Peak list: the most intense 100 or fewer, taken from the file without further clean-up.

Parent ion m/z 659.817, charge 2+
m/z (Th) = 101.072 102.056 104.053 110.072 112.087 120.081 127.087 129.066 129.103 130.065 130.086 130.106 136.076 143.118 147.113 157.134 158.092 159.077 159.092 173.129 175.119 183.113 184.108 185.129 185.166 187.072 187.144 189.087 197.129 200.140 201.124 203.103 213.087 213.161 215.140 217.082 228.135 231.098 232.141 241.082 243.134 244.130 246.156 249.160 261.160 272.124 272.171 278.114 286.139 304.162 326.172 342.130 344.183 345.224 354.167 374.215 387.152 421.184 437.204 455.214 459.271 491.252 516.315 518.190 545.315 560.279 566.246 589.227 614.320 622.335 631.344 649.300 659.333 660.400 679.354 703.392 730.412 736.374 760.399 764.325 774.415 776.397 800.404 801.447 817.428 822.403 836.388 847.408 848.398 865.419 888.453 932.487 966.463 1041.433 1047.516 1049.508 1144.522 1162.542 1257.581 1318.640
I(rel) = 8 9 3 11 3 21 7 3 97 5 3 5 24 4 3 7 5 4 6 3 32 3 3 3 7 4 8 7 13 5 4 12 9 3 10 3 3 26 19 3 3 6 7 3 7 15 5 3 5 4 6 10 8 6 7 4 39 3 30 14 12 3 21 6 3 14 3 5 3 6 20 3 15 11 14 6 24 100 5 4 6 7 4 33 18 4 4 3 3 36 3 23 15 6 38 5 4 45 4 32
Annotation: 175.119 [y(1)] | 304.162 [y(2)] | 516.315 [y(4)] | 631.344 [y(5)] | 730.412 [y(6)] | 801.447 [y(7)] | 932.487 [y(8)] | 1047.516 [y(9)] | 1162.542 [y(10)] | 272.124 [b(2)] | 387.152 [b(3)] | 518.190 [b(4)] | 589.227 [b(5)] | 1144.522 [b(10)] | 158.092 [y(1)-NH3] | 614.320 [y(5)-NH3] | 129.103 [a(1)] | 244.130 [a(2)] | 1318.640 [precursor] | 286.139 [internal AVD] | 102.056 [Imm-E] | 104.053 [Imm-M] | 112.087 [Imm-R-NH3] | 130.106 [a(1) isotope]
Best match: [+57.0215]-VDDMAVDLVER
Certainty: 80%
Other contenders: n/a

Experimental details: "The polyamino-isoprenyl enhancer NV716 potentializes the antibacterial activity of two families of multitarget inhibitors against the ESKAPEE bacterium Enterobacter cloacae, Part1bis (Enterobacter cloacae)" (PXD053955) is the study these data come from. Organism(s): Enterobacter cloacae. Experimental condition: strain: ATCC 23355; material: cell lysate; extract: streptavidin enrichment of click-labelled proteins. Protease used: trypsin. The spectra were recorded on Q Exactive Plus. The software merged each recognised isotope cluster into one peak at charge 1.